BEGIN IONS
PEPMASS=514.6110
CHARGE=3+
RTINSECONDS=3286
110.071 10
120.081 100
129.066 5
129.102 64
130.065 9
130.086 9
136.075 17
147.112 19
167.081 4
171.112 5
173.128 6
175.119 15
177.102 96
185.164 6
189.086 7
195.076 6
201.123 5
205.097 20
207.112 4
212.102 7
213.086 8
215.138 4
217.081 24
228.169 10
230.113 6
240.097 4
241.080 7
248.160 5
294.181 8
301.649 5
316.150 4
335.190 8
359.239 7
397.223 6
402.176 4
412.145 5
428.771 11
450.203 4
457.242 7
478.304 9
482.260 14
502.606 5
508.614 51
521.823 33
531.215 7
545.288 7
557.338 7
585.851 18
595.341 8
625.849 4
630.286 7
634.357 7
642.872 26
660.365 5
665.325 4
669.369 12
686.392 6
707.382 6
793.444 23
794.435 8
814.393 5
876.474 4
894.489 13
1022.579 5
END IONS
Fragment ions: y1 = 147.112; y2 = 248.160; y3 = 335.190; y4 = 482.260; y5 = 595.341; y7 = 793.444; y7++ = 397.223; y8 = 894.489; y9 = 1022.579; y11++ = 625.849; y12++ = 669.369; b2 = 205.097; y1-H2O = 129.102; y1-NH3 = 130.086; y8-H2O = 876.474; y12-H2O++ = 660.365; a2 = 177.102; precursor-H2O+++ = 508.614; int. ST = 189.086; int. TL = 215.138; int. SE = 217.081; int. VK = 228.169; int. SEV = 316.150; imm(F) = 120.081
Putative IDs:
1) GFSEVKTPTLFSTK | 0.99
Elemental formula: C71H112N16O22
Error: -1.6 ppm
Matched intensity: 61%
Backbone bonds with an ion: 10 of 13
Species: Homo sapiens
Neutral mass: 1540.811 Da
Probable co-eluting peptide: TYHEVVDEIYFK (3+), giving y2 = 294.181; b3 = 402.176; y3 = 457.242; b4 = 531.215; b5 = 630.286; y6 = 814.393

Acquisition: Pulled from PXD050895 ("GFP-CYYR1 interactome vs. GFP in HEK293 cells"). Sampled organism(s): Homo sapiens. Experimental condition: strain: HEK293; material: cell lysate; extract: GFP-Trap affinity pull-down. Protein digestion was performed with trypsin. Data were collected with HCD fragmentation on Q Exactive HF-X.